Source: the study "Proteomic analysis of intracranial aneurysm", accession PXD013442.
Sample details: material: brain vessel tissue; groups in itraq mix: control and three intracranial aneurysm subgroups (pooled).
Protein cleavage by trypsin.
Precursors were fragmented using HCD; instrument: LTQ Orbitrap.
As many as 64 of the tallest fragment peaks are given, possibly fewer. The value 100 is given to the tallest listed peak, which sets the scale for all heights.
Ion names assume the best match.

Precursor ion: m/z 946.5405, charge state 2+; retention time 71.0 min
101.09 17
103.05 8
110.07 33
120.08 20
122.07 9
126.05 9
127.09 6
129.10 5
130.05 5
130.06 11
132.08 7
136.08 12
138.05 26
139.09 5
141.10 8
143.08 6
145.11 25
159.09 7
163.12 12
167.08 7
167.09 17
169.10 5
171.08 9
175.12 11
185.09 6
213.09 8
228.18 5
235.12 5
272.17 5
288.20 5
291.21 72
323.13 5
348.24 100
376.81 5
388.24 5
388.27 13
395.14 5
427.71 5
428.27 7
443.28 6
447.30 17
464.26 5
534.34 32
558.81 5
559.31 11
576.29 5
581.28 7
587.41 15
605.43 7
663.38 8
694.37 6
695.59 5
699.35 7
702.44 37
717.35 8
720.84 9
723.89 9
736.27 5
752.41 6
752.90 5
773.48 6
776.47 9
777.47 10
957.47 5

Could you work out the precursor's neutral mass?
A neutral mass of 1891.066 Da follows from (m/z − 1.00728) × 2.

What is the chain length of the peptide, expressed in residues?
It contains 14 residues.

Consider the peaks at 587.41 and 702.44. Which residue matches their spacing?
Difference 115.03, in line with aspartate (D) (residue mass 115.03).

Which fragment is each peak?
291.21 = y1, 348.24 = y2, 447.30 = y3, 534.34 = y4, 663.38 = y5, 776.47 = y6, 587.41 = b3, 702.44 = b4, 773.48 = b5, 558.81 = b8(2+), 145.11 = whole tag

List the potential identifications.
(itraq4)-LGK(itraq4)DAVEDLESVGK(itraq4) (firm)

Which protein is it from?
Dermcidin (DCD, P81605), residues 83 to 96.

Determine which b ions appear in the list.
b3, b4, b5 and b8.